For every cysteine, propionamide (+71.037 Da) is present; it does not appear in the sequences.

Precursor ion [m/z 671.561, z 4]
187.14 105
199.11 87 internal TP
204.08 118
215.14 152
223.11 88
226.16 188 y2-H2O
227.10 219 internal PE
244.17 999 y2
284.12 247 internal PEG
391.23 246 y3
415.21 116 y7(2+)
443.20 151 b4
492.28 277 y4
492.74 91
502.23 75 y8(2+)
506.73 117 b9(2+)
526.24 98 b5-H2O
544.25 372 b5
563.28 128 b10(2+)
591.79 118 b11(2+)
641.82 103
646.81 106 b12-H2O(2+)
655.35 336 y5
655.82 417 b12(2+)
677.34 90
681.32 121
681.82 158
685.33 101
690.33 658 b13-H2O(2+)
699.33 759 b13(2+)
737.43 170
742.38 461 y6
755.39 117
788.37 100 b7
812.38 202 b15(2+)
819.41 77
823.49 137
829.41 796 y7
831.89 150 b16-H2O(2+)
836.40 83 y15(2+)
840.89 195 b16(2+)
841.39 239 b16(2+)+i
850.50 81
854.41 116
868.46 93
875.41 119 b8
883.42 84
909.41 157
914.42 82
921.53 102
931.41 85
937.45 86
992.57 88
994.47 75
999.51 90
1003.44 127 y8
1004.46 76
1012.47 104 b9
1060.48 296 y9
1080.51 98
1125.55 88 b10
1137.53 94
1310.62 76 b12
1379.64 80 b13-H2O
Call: ASFHTPFSHLGQSPEGCSSYTFPK - almost certain
Formula: C121H171N31O37S
Theoretical neutral mass: 2682.2173 Da
Matched intensity: 74%
Backbone bonds with an ion: 17 of 23

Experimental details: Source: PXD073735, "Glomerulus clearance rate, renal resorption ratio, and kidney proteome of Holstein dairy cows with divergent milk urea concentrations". Species of origin: Bos taurus. Sample details: strain: German Holstein; material: kidney cortex and medulla; medium: total mixed ration, 15% crude protein. Digested with trypsin. MS used: Q Exactive HF.